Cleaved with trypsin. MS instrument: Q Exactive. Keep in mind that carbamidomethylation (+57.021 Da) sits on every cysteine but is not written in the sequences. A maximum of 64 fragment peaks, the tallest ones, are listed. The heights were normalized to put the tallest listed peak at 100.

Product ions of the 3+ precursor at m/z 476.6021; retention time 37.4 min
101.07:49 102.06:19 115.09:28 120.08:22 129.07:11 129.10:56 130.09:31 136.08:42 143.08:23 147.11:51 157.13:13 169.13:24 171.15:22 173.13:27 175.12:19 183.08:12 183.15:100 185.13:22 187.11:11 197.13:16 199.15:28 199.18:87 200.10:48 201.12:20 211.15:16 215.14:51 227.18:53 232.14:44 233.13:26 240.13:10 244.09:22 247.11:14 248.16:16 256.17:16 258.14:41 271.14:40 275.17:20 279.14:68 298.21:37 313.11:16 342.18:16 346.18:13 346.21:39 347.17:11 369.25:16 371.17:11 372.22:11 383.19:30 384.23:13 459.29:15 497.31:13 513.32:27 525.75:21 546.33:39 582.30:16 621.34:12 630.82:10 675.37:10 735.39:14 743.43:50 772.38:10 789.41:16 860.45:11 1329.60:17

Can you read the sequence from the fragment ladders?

For the precursor at m/z 476.6021 in charge state 3+, the neutral mass is 1426.784 Da.

y ladder, starting at 19.018 for water plus a proton, read from the C-terminus:
y1 147.11: +128.09 = K
y2 275.17: +128.06 = Q
y4 459.29: +184.12 = tentatively A + L/I, order unknown
y5 546.33: +87.04 = S
y6 675.37: +129.04 = E
y7 789.41: +114.04 = N
y8 860.45: +71.04 = A
Between the last y ion and the whole peptide (MH+): 567.34 = a gap of unknown composition

b series | from N-terminus | start H+ (1.007):
b2 227.18: +226.17 = perhaps L/I + L/I
b3 298.21: +71.03 = A
b4 369.25: +71.04 = A
b5 497.31: +128.06 = Q

b 497.31 plus y 860.45 differs from the neutral mass plus two protons by 71.04 = A

Combined: [226.17]AAQAANES[184.12]QK. These steps give only the mass of each gap.

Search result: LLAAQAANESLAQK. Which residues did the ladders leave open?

LL accounts for the 226.17 gap (calc. 226.168).
LA accounts for the 184.12 gap (calc. 184.121).
Its calculated mass is 1426.778 Da, and the precursor gives 1426.784.

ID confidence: very high, 99%
Ion assignments:
  199.18 a2
  129.10 y1-H2O
  227.18 b2
  147.11 y1
  258.14 y2-NH3
  271.14 int(AAQ)
  546.33 y5
  298.21 b3
  130.09 y1-NH3
  275.17 y2
  102.06 imm E
  256.17 int(LAA)
  369.25 b4
  789.41 y7
  342.18 int(AAQA)
  459.29 y4
  384.23 int(LAAQ)
  497.31 b5
  860.45 y8
  675.37 y6
  772.38 y7-NH3